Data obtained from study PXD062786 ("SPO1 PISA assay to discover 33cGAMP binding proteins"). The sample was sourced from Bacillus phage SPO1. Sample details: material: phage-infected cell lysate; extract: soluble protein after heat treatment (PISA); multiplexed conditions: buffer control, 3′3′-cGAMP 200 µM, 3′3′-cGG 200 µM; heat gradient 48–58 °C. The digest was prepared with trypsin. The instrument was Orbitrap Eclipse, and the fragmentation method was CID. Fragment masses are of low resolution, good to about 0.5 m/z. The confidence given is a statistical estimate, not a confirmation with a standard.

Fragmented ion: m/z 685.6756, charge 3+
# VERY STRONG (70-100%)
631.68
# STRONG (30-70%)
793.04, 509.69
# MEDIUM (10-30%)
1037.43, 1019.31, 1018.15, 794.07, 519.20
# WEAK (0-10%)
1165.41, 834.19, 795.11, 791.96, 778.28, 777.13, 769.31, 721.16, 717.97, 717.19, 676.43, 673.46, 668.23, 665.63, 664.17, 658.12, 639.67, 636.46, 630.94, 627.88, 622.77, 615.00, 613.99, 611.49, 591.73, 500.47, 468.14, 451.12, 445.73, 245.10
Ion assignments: 468.14 = b1; 500.47 = y9-H2O 2+; 509.69 = y9 2+; 519.20 = b6 2+; 613.99 = y5; 615.00 = y5 isotope; 622.77 = y11-H2O 2+; 631.68 = y11 2+; 721.16 = b10 2+; 793.04 = b4; 794.07 = b4 isotope; 834.19 = y7; 1018.15 = y9; 1037.43 = b6; 1165.41 = y10
First choice: [TMTpro]-YPDLPM[Oxidation]PSGYNPVER
ID confidence: 99%
Formula: C86[13C]7H140N20[15N]2O28S
Measured neutral mass: 2054.005 Da
Order not fixed by the main ion series: P2-L4, P7-S8, G9-Y10, N11-R15